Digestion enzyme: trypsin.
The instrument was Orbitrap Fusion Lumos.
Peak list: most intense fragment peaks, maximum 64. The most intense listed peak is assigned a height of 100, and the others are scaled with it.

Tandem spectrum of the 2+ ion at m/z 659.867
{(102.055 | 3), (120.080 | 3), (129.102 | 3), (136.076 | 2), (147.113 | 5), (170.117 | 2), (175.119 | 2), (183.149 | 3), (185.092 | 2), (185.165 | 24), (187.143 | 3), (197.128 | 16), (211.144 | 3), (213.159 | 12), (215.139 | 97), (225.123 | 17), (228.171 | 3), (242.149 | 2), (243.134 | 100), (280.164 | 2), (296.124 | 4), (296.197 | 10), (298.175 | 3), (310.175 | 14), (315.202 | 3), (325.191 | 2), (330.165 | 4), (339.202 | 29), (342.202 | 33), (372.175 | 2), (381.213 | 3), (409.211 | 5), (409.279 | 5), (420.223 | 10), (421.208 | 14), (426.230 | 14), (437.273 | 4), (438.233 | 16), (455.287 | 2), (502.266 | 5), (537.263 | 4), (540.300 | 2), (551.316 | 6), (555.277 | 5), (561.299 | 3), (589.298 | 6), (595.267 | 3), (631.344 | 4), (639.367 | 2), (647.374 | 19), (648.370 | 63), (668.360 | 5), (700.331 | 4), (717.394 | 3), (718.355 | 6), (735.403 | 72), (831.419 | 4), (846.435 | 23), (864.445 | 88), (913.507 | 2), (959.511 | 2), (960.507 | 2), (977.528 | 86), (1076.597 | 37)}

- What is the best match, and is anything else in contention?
  ELVIESPLQYK (0.99)

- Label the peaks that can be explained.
  y1 +K (147.113), y2 +Y (310.175), y3 +Q (438.233), y4 +L (551.316), y5 +P (648.370), y6 +S (735.403), y7 +E (864.445), y8 +I (977.528), y9 +V (1076.597), b2 +EL (243.134), b3 +V (342.202), b4 +I (455.287), y1-H2O (129.102), y3-H2O (420.223), y3-NH3 (421.208), y5-NH3 (631.344), y6-H2O (717.394), y7-H2O (846.435), y8-H2O (959.511), y8-NH3 (960.507), b2-H2O (225.123), b4-H2O (437.273), a1 (102.055), a2 (215.139), int. PL-CO (183.149), int. SP (185.092), int. LV-CO (185.165), int. PL (211.144), int. LV (213.159), int. LQ (242.149), int. SPL-H2O (280.164), int. SPL (298.175), int. IES (330.165), int. PLQ (339.202), int. SPLQ (426.230), int. PLQY (502.266), imm Y (136.076)

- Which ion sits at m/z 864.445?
  The signal at m/z 864.445 is annotated y7: the last 7 residues (ESPLQYK), charge 1+.

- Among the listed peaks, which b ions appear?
  b2, b3 and b4.